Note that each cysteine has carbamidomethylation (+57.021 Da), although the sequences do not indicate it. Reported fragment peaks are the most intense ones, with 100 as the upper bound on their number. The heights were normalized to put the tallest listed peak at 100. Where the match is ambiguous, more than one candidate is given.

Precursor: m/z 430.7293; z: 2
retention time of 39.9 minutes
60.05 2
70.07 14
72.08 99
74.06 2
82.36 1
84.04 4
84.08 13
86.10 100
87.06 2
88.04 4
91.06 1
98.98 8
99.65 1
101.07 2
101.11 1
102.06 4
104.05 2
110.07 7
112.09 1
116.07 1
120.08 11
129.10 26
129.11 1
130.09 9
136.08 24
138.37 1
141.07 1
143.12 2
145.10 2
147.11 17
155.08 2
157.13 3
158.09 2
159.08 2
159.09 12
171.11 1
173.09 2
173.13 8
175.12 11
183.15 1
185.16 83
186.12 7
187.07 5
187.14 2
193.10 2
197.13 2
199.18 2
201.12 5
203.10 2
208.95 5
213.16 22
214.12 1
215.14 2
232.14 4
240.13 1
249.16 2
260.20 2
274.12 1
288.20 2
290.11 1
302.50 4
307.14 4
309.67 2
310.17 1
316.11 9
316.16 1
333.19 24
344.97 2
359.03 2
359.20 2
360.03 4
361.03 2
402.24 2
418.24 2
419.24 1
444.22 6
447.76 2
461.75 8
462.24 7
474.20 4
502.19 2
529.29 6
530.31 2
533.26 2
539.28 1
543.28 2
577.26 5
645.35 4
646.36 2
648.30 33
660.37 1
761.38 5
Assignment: VLADEWK (0.99)
Modifications: none; Precursor mass error: +0.1 ppm; Matched intensity: 69%; Cleavages seen: 6 of 6
Assigned peaks:
86.10 → immonium L/I
72.08 → immonium V
185.16 → a2
648.30 → y5
129.10 → y1-18
333.19 → y2
213.16 → b2
147.11 → y1
84.08 → immonium K-17
159.09 → immonium W
316.11 → ADE internal
130.09 → y1-17
462.24 → y3
444.22 → y3-18
577.26 → y4
187.07 → AD internal
761.38 → y6
84.04 → immonium E-18
102.06 → immonium E
88.04 → immonium D
159.08 → AD-28 internal
502.19 → ADEW internal
316.16 → y2-17
101.11 → immonium K

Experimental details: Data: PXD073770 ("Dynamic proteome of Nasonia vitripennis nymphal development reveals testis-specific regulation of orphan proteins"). Taxon: Nasonia vitripennis. The sample was digested using trypsin. Spectra were acquired on Q Exactive HF.